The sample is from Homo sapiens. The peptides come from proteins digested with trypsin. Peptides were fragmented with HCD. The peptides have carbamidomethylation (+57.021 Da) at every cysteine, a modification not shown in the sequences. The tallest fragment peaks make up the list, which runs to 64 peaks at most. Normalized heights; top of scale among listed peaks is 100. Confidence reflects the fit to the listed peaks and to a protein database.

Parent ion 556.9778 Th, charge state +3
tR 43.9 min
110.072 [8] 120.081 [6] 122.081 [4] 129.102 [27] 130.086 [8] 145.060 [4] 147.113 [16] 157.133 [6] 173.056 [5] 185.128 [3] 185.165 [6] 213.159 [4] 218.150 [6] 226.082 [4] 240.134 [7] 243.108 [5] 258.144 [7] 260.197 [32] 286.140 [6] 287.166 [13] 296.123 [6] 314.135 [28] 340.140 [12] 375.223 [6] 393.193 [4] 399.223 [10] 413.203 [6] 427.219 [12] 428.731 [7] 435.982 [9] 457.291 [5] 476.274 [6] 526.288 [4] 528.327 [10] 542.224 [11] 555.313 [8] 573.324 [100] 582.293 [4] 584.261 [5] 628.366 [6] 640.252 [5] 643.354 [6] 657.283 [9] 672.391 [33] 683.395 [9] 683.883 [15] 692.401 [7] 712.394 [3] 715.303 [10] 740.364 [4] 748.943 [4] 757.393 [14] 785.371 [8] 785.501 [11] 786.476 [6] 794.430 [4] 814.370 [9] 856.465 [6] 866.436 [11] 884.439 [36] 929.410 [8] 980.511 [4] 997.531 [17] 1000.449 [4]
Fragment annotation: [(147.113, "y(1) +K"), (260.197, "y(2) +I"), (375.223, "y(3) +D"), (476.274, "y(4) +T"), (573.324, "y(5) +P"), (287.166, "y(5) 2+"), (672.391, "y(6) +V"), (628.366, "y(11) 2+"), (692.401, "y(12) 2+ +Q"), (748.943, "y(13) 2+ +L"), (173.056, "b(2) +DG"), (286.140, "b(3) +L"), (657.283, "b(6) +QNE"), (785.371, "b(7) +K"), (393.193, "b(7) 2+"), (884.439, "b(8) +V"), (997.531, "b(9) +I"), (129.102, "y(1)-H2O"), (130.086, "y(1)-NH3"), (555.313, "y(5)-H2O"), (683.395, "y(12)-H2O 2+"), (683.883, "y(12)-NH3 2+"), (640.252, "b(6)-NH3"), (866.436, "b(8)-H2O"), (980.511, "b(9)-NH3"), (145.060, "a(2)"), (258.144, "a(3)"), (185.165, "int(VI-CO)"), (213.159, "int(VI)"), (243.108, "int(QN)"), (296.123, "int(PTD-H2O)"), (314.135, "int(PTD)"), (413.203, "int(VPTD)"), (427.219, "int(PTDI)")]
Candidate: DGLQNEKVIVPTDIK
Match confidence: secure
PTMs: none
Elemental formula: C73H125N19O25
Monoisotopic mass: 1667.9094 Da
Precursor mass error: +1.3 ppm
Explained intensity: 70%
Cleavages seen: 12 of 14
Protein's organism: Homo sapiens
Measured neutral mass: 1667.912 Da